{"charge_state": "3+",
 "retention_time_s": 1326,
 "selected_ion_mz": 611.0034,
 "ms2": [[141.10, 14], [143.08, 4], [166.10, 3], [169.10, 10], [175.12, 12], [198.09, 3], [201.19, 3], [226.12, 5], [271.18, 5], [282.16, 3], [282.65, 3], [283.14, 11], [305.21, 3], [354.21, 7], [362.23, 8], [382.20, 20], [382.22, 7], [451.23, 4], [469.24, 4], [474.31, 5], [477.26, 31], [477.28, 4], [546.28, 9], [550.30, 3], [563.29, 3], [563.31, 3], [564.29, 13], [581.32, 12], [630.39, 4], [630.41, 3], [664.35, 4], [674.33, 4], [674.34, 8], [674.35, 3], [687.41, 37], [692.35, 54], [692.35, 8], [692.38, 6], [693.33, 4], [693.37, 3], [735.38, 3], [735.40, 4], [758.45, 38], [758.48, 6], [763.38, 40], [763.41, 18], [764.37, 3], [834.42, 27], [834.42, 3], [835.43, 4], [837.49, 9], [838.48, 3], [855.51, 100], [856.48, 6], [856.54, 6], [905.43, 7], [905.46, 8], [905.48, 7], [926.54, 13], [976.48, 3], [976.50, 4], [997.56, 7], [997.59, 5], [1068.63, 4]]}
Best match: (itraq8)-GDSQAAAAPAGGVSVLR
Estimated probability: 99%
Competing matches: nothing close
Mods: an iTRAQ 8-plex tag on the N-terminus | Elemental formula: C70[13C]7H131N24[15N]O26 | Explained intensity: 63% | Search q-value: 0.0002 | Protein's organism: Felis catus | Residues whose order the peaks leave open: G12-V13, S14-L16
Peak labels:
141.10	internal AP-CO
143.08	internal AA
169.10	internal AP
175.12	y1
226.12	internal PAG
271.18	y2-NH3
283.14	internal PAGG
305.21	intact tag
362.23	b1
469.24	internal PAGGVS
474.31	y4
477.26	b2
546.28	b3-H2O
564.29	b3
630.39	y6
664.35	a4
674.34	b4-H2O
687.41	y7
692.35	b4
735.40	y16++
758.45	y8
763.38	b5
834.42	b6
837.49	y9-H2O
838.48	y9-NH3
855.51	y9
905.46	b7
926.54	y10
976.50	b8
997.59	y11
1068.63	y12

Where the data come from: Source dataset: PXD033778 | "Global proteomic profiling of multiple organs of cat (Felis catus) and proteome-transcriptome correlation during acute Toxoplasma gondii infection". This one is from Felis catus. The digesting enzyme was trypsin. Instrument for these spectra: TripleTOF 5600.